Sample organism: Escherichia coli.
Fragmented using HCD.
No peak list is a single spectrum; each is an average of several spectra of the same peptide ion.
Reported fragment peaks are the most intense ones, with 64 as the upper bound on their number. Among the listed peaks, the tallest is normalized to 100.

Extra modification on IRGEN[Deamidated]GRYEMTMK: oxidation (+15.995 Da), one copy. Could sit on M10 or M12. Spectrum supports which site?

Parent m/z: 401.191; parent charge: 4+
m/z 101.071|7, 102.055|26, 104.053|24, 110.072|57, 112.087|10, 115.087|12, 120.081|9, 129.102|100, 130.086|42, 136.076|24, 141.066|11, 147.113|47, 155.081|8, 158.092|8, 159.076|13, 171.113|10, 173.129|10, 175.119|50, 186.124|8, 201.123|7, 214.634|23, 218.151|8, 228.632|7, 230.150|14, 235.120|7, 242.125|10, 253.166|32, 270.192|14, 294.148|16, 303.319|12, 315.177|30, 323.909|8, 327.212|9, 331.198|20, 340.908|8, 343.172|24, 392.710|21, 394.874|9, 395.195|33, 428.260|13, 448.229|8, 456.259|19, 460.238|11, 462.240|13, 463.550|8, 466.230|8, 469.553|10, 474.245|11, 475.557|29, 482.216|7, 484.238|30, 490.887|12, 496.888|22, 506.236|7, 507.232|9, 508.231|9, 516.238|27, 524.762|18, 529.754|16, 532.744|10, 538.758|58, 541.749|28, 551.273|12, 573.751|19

IRGEN[Deamidated]GRYEMTM[Oxidation]K, with M12 as the site. Fits M12, not M10: y(2) at 294.148 and y(3) at 395.195.

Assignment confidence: good
Identified fragments:
ion	m/z
y(1)	147.113
y(2)	294.148
y(3)	395.195
y(8)++	516.238
y(9)++	573.751
y(12)+++	496.888
b(2)	270.192
b(3)	327.212
b(4)	456.259
b(4)++	228.632
b(7)++	392.710
b(8)++	474.245
b(9)++	538.758
y(1)-H2O	129.102
y(1)-NH3	130.086
y(2)-CH4SO	230.150
y(3)-CH4SO	331.198
y(4)-CH4SO	462.240
y(4)-H2O	508.231
y(8)-CH4SO++	484.238
y(8)-H2O++	507.232
y(9)-CH4SO++	541.749
b(2)-NH3	253.166
b(9)-H2O++	529.754
a(4)	428.260
internal RGE	343.172
internal GRYE	506.236
immonium E	102.055
immonium M	104.053
immonium R-NH3	112.087
immonium Y	136.076